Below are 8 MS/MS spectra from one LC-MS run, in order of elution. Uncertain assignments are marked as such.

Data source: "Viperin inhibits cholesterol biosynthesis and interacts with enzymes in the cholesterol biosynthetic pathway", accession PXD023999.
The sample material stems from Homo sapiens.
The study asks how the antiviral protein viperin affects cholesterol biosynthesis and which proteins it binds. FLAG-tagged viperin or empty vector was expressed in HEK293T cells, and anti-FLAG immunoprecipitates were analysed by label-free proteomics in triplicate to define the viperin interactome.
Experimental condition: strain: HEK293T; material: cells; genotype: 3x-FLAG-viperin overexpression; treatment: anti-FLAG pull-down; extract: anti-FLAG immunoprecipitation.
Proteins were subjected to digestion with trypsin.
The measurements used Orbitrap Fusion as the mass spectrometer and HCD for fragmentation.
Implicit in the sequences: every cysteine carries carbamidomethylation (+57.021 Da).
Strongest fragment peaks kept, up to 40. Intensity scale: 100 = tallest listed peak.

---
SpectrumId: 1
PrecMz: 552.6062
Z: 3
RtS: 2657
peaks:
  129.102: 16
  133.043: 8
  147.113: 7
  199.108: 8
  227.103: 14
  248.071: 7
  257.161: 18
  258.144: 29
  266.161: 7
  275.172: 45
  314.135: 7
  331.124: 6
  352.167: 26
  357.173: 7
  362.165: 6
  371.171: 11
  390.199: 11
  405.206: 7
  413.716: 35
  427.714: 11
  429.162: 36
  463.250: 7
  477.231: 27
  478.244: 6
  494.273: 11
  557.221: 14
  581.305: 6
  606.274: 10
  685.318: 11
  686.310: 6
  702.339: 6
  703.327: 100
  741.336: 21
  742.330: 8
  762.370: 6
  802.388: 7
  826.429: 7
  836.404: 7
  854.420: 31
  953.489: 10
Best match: HKEVSCLVPESN(+0.98)QK
Est. probability: 99%
Mods: deamidation on N12
Explained intensity: 86%
Stretches of unproven order: H1-K2, E3-V4
Assigned peaks: 147.113 y1+ +K; 275.172 y2+ +Q; 390.199 y3+ +N(+0.98); 477.231 y4+ +S; 606.274 y5+ +E; 703.327 y6+ +P; 352.167 y6++; 802.388 y7+ +V; 266.161 b2+ +HK; 494.273 b4+ +EV; 581.305 b5+ +S; 741.336 b6+ +C; 371.171 b6++; 854.420 b7+ +L; 427.714 b7++; 953.489 b8+ +V; 129.102 y1-H2O+; 257.161 y2-H2O+; 258.144 y2-NH3+; 685.318 y6-H2O+; 362.165 b6-H2O++; 836.404 b7-H2O+; 826.429 a7+; 199.108 internal-PE-CO; 227.103 internal-PE; 248.071 internal-SC; 314.135 internal-PES; 331.124 internal-SN(+0.98)Q; 429.162 internal-PESN(+0.98); 557.221 internal-PESN(+0.98)Q; 133.043 immonium C(cam)

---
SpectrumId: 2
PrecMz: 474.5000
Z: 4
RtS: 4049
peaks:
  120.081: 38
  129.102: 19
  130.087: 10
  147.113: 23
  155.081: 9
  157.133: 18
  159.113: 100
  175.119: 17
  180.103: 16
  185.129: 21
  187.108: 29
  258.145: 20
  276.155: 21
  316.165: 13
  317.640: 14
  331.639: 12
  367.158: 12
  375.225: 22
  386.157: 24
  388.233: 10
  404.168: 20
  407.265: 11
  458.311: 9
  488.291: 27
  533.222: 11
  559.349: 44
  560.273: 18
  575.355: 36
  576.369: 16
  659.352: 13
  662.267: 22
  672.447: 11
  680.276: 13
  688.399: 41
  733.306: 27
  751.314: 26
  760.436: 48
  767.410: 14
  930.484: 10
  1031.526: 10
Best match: QAESIVVHTYAAHALER
Est. probability: 85%
Mods: none
Explained intensity: 9%
Stretches of unproven order: Q1-H8, A11-H13, A14-E16
Assigned peaks: 175.119 y1+ +R; 488.291 y4+ +ALE; 767.410 y7+ +AAH; 930.484 y8+ +Y; 1031.526 y9+ +T

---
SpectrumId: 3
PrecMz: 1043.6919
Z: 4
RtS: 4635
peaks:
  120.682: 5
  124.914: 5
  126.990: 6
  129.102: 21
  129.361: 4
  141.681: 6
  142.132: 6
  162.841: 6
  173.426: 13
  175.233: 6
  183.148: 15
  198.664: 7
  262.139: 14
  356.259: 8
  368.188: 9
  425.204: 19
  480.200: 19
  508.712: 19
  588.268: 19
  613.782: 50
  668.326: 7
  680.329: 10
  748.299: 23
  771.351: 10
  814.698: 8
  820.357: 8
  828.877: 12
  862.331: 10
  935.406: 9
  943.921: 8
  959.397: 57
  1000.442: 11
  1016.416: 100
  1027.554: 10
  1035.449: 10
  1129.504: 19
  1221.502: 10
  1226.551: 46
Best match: QEKPVN(+0.98)GEDKGDSGVDTQNSEGNADEEDPLGPNCYYDK
Est. probability: 75%
Competing matches: Q(+0.98)EKPVNGEDKGDSGVDTQNSEGNADEEDPLGPNCYYDK, probability 5%
The site of the modification is ambiguous.
Assigned peaks for the first candidate: 262.139 y2+ +DK; 425.204 y3+ +Y; 588.268 y4+ +Y; 748.299 y5+ +C; 862.331 y6+ +N; 959.397 y7+ +P; 480.200 y7++; 1016.416 y8+ +G; 508.712 y8++; 1129.504 y9+ +L; 1226.551 y10+ +P; 613.782 y10++; 771.351 b15++; 828.877 b16++ +D; 1000.442 b19++ +TQN; 129.102 y1-H2O+; 368.188 b3-H2O+; 680.329 b6-NH3+; 820.357 b16-NH3++; 1035.449 b20-NH3++

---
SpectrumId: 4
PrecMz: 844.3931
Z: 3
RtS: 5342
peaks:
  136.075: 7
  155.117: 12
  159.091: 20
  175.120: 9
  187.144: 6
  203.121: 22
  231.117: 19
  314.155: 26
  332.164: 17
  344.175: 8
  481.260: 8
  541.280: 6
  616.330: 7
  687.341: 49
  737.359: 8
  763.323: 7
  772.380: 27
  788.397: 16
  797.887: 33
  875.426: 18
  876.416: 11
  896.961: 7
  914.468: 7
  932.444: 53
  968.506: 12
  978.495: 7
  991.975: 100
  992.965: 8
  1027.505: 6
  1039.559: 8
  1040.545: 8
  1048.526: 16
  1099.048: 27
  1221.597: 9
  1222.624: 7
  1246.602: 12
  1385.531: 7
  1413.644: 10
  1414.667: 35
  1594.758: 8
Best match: LMVHYQPVAGSDDWGSTPTEQGR
Est. probability: 90%
Mods: none
Explained intensity: 36%
Stretches of unproven order: L1-H4, Y5-Q6, P7-V8, G10-D13, P18-G22
Assigned peaks: 175.120 y1+ +R; 687.341 y6+; 344.175 y6++; 788.397 y7+ +T; 875.426 y8+ +S; 932.444 y9+ +G; 481.260 b4+; 772.380 b6+ +YQ; 968.506 b8+ +PV; 1039.559 b9+ +A; 1413.644 b13+; 136.075 immonium Y; 159.091 immonium W

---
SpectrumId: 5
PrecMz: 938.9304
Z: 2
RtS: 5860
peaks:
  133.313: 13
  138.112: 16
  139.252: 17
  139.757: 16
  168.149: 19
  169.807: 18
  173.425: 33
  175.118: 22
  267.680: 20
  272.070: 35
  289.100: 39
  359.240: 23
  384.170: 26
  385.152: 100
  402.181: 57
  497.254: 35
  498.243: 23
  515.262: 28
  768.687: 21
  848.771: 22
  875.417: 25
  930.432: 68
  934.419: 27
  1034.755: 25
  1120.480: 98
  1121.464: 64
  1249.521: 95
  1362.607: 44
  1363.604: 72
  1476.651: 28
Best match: QCLLIEGENCGEDALR
Est. probability: 99%
Mods: only the fixed ones
Explained intensity: 70%
Stretches of unproven order: Q1-C2, G7-E8, N9-D13, A14-L15
Assigned peaks: 175.118 y1+ +R; 359.240 y3+ +AL; 934.419 y8+; 1120.480 y10+ +GE; 1249.521 y11+ +E; 1362.607 y12+ +I; 289.100 b2+ +QC; 402.181 b3+ +L; 515.262 b4+ +L; 272.070 b2-NH3+; 384.170 b3-H2O+; 385.152 b3-NH3+; 497.254 b4-H2O+; 498.243 b4-NH3+; 930.432 parent-NH3++; 1363.604 y12+ isotope

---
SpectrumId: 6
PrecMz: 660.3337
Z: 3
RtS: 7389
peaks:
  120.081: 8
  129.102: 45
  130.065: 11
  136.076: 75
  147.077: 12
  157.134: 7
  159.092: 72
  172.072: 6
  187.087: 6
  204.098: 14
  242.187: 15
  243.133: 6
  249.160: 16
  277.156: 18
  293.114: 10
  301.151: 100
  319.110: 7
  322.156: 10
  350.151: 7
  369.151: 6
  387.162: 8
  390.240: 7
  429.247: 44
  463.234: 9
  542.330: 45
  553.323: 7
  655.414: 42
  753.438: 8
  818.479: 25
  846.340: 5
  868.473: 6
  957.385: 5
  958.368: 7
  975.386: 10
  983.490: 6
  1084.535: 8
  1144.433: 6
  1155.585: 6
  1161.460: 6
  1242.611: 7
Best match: ALYELFSATDDSLHQLR
Est. probability: 90%
Mods: none
Explained intensity: 19%
Stretches of unproven order: A1-F6, S12-L13, H14-R17
Assigned peaks: 553.323 y4+; 753.438 y6+ +SL; 868.473 y7+ +D; 983.490 y8+ +D; 1084.535 y9+ +T; 1155.585 y10+ +A; 1242.611 y11+ +S; 157.134 a2+; 120.081 immonium F; 136.076 immonium Y

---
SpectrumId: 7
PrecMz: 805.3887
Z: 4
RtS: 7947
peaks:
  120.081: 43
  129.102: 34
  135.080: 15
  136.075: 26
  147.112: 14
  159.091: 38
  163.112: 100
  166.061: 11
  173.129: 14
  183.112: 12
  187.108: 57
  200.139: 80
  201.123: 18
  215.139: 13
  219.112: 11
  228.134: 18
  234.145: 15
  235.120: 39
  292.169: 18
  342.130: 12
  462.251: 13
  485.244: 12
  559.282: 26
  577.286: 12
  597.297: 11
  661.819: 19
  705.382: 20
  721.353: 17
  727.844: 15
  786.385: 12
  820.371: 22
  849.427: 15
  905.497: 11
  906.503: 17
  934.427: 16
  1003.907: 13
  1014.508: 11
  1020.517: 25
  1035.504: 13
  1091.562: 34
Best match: NIPHAFITHFNQEM(+15.99)ADMIADSLKDDLSK picked at isotope +1
Est. probability: 45%
Competing matches: NIPHAFITHFNQEMADM(+15.99)IADSLKDDLSK picked at isotope +1, probability 40%
The site of the modification is ambiguous.
Assigned peaks for the first candidate: 147.112 y1+ +K; 234.145 y2+ +S; 577.286 y5+ +DDL; 705.382 y6+ +K; 905.497 y8+ +SL; 1020.517 y9+ +D; 1091.562 y10+ +A; 228.134 b2+ +NI; 462.251 b4+ +PH; 129.102 y1-H2O+; 559.282 y5-H2O+; 1014.508 b9-NH3+; 200.139 a2+; 120.081 immonium F; 906.503 y8+ isotope

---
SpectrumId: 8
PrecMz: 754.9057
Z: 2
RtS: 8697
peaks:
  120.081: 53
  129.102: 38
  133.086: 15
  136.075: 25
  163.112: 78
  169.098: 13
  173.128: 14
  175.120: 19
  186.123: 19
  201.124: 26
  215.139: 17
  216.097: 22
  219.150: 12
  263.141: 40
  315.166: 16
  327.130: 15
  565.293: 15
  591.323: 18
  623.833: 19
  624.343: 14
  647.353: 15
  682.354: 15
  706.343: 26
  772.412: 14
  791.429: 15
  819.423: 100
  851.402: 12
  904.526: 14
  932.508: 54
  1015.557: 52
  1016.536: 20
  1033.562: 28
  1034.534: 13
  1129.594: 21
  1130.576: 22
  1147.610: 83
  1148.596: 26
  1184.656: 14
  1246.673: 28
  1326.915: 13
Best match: KFSLDDLLTNVML
Est. probability: 99%
Mods: none
Explained intensity: 64%
Stretches of unproven order: K1-D5, M12-L13
Assigned peaks: 263.141 y2+ +ML; 591.323 b5+; 706.343 b6+ +D; 819.423 b7+ +L; 932.508 b8+ +L; 1033.562 b9+ +T; 1147.610 b10+ +N; 1246.673 b11+ +V; 623.833 b11++; 1015.557 b9-H2O+; 1016.536 b9-NH3+; 1129.594 b10-H2O+; 1130.576 b10-NH3+; 565.293 b10-H2O++; 791.429 a7+; 173.128 internal-SL-CO; 201.124 internal-SL; 215.139 internal-LT; 216.097 internal-TN; 315.166 internal-TNV; 120.081 immonium F